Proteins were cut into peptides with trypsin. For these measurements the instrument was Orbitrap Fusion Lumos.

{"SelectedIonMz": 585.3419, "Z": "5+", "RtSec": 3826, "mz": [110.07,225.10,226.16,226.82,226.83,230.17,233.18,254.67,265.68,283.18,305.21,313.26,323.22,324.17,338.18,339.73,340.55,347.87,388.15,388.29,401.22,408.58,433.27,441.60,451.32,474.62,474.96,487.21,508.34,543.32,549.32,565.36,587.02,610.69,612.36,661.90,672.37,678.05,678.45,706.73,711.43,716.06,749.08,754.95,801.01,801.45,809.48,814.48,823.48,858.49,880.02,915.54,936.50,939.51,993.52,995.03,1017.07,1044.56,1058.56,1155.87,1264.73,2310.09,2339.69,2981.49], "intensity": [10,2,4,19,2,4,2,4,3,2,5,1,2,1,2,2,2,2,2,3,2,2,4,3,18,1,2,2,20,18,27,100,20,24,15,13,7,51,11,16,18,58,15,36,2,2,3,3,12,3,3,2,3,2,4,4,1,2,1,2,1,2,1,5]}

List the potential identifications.
(tmtpro)-QATK(tmtpro)GEVVSHIASDNVLGGK(tmtpro) [very high, 99%]

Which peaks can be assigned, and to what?
110.07 is imm H, 225.10 is SH internal, 226.16 is y_1^2+, 254.67 is y_2^2+, 283.18 is y_3^2+, 305.21 is tag ion, 324.17 is VSH internal, 338.18 is SHI internal, 339.73 is y_4^2+, 388.15 is ASDN internal, 433.27 is b_1, 451.32 is y_1, 508.34 is y_2, 549.32 is b_10^3+, 565.36 is y_3, 587.02 is b_11^3+, 610.69 is b_12^3+, 612.36 is b_6^2+, 661.90 is b_7^2+, 678.05 is b_14^3+, 678.45 is y_4, 711.43 is b_8^2+, 716.06 is b_15^3+, 749.08 is b_16^3+, 754.95 is b_9^2+, 814.48 is b_10-H2O^2+, 823.48 is b_10^2+, 880.02 is b_11^2+, 915.54 is b_12^2+